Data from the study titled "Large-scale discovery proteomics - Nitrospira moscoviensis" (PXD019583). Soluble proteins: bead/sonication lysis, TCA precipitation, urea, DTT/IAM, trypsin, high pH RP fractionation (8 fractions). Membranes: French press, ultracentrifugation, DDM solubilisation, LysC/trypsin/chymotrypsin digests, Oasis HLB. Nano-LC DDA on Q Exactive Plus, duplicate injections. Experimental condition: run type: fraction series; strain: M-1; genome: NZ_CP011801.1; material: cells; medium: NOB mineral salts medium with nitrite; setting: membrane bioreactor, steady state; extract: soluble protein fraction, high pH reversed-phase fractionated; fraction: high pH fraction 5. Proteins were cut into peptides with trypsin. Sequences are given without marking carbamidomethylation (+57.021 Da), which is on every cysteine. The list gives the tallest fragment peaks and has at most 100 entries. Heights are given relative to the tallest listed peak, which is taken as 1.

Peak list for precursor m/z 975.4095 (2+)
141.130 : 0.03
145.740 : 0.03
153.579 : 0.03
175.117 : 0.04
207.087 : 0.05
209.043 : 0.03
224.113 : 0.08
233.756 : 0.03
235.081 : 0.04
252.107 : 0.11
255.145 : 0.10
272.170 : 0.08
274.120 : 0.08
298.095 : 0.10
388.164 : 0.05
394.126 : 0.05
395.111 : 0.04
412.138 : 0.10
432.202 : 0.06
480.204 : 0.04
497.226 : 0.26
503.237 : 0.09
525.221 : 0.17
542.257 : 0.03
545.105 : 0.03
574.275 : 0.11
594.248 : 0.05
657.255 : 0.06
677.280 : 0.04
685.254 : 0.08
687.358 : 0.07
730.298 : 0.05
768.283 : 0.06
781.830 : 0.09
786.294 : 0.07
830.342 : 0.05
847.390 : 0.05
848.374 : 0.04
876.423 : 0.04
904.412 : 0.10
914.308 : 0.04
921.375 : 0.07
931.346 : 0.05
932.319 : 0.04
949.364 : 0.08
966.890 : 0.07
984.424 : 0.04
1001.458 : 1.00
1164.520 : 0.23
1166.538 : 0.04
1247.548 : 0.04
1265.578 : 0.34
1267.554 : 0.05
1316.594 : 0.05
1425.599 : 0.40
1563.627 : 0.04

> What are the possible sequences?
ICNHCTYPGCLAACPR
Conf.: high

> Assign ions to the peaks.
175.117: y1; 272.170: y2; 432.202: y3; 503.237: y4; 574.275: y5; 687.358: y6; 847.390: y7; 904.412: y8; 1001.458: y9; 1164.520: y10; 1265.578: y11; 1425.599: y12; 781.830: y13++; 274.120: b2; 388.164: b3; 525.221: b4; 685.254: b5; 786.294: b6; 949.364: b7; 255.145: y2-NH3; 984.424: y9-NH3; 1247.548: y11-H2O; 830.342: y14-NH3++; 768.283: b6-H2O; 931.346: b7-H2O; 497.226: a4; 657.255: a5; 966.890: precursor-NH3++; 224.113: internal-NH-CO; 252.107: internal-NH; 298.095: internal-HC; 412.138: internal-CNH

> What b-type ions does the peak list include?
b2, b3, b4, b5, b6 and b7.

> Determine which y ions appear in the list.
y1, y2, y3, y4, y5, y6, y7, y8, y9, y10, y11, y12 and y13.